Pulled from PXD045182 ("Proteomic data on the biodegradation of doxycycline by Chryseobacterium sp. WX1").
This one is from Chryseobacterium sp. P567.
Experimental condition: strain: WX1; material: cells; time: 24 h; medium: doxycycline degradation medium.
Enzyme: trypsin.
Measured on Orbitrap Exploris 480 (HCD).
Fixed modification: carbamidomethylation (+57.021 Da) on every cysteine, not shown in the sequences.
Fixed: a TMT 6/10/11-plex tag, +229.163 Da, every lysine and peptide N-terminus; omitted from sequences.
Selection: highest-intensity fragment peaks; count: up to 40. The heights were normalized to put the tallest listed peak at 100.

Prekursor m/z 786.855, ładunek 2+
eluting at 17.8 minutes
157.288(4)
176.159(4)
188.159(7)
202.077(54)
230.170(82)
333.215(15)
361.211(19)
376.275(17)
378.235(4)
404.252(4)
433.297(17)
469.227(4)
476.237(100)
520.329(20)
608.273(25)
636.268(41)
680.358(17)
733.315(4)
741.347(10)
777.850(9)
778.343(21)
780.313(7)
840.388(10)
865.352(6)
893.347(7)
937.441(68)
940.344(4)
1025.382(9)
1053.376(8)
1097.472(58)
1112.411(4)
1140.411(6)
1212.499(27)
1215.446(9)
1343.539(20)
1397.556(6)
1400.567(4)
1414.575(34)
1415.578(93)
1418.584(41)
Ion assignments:
230.170 whole tag
333.215 a1
361.211 b1
376.275 y1
433.297 y2
469.227 y6^2+
476.237 b2
520.329 y3
608.273 a3
636.268 b3
680.358 y4
733.315 b4
777.850 precursor-H2O^2+
778.343 precursor-NH3^2+
840.388 y5
865.352 a5
893.347 b5
937.441 y6
1025.382 a6
1053.376 b6
1097.472 y7
1112.411 a7
1140.411 b7
1212.499 y8
Proposed peptide: MDCPCCSGK, secure, 99%
Mods: only the fixed ones
Formula: C56[13C]8H107N15[15N]2O20S4
Explained intensity: 66%
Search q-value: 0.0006